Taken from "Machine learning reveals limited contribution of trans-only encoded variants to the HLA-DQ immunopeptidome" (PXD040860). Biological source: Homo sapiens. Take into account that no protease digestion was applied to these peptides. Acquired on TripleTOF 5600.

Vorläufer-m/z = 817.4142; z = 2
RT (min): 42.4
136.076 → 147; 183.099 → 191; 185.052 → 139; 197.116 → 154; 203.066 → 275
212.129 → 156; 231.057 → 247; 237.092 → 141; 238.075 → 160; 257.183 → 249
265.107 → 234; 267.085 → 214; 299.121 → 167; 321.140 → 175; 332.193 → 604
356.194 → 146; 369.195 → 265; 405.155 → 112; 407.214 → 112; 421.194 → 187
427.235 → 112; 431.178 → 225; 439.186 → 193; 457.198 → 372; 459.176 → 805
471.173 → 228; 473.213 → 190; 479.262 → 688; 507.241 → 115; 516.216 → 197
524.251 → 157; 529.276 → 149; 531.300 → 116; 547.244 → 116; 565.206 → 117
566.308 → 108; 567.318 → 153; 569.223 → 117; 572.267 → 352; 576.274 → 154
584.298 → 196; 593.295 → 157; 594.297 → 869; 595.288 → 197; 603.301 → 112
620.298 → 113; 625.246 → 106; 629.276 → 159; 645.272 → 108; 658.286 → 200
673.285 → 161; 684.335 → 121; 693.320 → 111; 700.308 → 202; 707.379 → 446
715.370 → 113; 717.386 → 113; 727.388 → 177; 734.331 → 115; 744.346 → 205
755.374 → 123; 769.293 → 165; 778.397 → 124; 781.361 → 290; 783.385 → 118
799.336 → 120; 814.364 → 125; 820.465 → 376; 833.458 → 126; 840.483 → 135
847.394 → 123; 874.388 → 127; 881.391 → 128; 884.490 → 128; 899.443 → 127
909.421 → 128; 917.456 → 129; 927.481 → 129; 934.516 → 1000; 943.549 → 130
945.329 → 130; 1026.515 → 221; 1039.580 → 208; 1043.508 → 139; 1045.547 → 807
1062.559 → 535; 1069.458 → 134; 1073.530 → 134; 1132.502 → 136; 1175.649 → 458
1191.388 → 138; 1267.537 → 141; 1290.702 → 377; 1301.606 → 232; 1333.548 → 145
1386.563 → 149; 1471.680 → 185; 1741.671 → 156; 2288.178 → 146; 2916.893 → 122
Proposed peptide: DDLDLQNLIDFGQK
Probability: 99%
Elemental formula: C71H112N18O26; Explained intensity: 43%; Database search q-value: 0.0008; Species: Homo sapiens; Observed mass: 1632.814 Da
Explained peaks: 332.193 is y3 | 479.262 is y4 | 594.297 is y5 | 707.379 is y6 | 820.465 is y7 | 934.516 is y8 | 1062.559 is y9 | 1175.649 is y10 | 1290.702 is y11 | 231.057 is b2 | 459.176 is b4 | 572.267 is b5 | 700.308 is b6 | 814.364 is b7 | 927.481 is b8 | 576.274 is y5-H2O | 917.456 is y8-NH3 | 1045.547 is y9-NH3 | 909.421 is b8-H2O | 203.066 is a2 | 431.178 is a4 | 899.443 is a8 | 356.194 is internal LQN